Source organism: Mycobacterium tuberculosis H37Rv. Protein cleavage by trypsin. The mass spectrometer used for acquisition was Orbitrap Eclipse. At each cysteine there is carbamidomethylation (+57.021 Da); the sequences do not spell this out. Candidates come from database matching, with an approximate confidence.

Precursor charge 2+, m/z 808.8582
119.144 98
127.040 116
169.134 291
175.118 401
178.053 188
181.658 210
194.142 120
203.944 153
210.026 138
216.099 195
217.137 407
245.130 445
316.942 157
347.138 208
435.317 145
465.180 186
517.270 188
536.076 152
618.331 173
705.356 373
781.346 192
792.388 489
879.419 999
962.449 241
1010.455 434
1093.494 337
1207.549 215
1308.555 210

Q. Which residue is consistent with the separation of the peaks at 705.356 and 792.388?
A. The peaks are 87.032 apart, matching serine (S) with residue mass 87.032.

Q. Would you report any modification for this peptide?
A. Yep: oxidation on M5.

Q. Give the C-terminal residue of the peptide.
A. Arginine, R.

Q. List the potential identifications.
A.
#1 LMTNM(+15.99)MSSSTVQDR, probability 98%

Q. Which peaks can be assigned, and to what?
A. 175.12 y1; 216.10 int TN; 217.14 a2; 245.13 b2; 347.14 int MTN; 517.27 y4; 618.33 y5; 705.36 y6; 792.39 y7; 879.42 y8; 1010.46 y9; 1093.49 y10-CH4SO

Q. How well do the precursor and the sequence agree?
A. The calculated m/z is 808.8575, so the error is +0.9 ppm.

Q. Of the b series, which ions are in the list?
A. b2.